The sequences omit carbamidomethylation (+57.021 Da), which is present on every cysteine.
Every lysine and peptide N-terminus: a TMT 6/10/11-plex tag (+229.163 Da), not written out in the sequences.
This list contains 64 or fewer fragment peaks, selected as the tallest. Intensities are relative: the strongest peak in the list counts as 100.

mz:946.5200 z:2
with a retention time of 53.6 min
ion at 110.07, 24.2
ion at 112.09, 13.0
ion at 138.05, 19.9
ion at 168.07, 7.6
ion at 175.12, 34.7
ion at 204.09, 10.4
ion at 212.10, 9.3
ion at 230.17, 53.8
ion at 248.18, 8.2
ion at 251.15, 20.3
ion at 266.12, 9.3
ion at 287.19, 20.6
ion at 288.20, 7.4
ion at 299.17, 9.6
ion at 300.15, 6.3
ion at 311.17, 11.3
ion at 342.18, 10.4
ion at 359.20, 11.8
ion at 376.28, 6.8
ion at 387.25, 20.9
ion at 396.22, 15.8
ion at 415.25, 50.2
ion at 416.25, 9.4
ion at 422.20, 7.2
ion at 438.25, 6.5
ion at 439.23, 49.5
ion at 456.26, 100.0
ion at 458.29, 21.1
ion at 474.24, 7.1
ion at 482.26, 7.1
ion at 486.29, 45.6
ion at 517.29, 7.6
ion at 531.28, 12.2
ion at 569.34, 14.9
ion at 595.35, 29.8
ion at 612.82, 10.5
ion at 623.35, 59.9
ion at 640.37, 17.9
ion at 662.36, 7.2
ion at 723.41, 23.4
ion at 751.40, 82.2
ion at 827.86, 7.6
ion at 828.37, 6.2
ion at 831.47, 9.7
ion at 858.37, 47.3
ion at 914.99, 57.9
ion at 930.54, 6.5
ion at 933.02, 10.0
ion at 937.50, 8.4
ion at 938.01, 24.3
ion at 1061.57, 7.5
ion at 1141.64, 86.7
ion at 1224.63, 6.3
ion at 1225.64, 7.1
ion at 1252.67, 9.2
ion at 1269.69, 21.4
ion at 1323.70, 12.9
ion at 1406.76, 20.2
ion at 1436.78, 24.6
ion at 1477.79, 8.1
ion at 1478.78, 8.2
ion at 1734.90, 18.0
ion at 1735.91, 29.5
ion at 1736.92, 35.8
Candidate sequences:
- GQAHQPNVYVLPPSR - 99%
Mass error: -0.7 ppm | Share of listed intensity explained: 72% | Bond coverage: 12 of 14
Fragment annotation: imm. H = 110.07, imm. R-NH3 = 112.09, y1 = 175.12, int PN = 212.10, tag ion = 230.17, int HQ = 266.12, b1 = 287.19, int PNV = 311.17, y3-NH3 = 342.18, y3 = 359.20, a2 = 387.25, b2 = 415.25, y4-H2O = 438.25, y4-NH3 = 439.23, y4 = 456.26, a3 = 458.29, int PNVY = 474.24, b3 = 486.29, b8^2 = 531.28, y5 = 569.34, a4 = 595.35, b9^2 = 612.82, b4 = 623.35, b10^2 = 662.36, a5 = 723.41, b5 = 751.40, y7 = 831.47, y8 = 930.54, precursor-NH3^2 = 938.01, b8 = 1061.57, y10 = 1141.64, b9 = 1224.63, b9 isotope = 1225.64, y11-NH3 = 1252.67, y11 = 1269.69, b10 = 1323.70, y12 = 1406.76, b11 = 1436.78, y13 = 1477.79, y13 isotope = 1478.78

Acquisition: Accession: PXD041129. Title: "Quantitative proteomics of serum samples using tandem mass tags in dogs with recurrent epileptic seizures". The sample derives from Canis lupus. Recorded for this sample: material: serum. Digestion protease: trypsin. The experiment used Q Exactive as its mass spectrometer.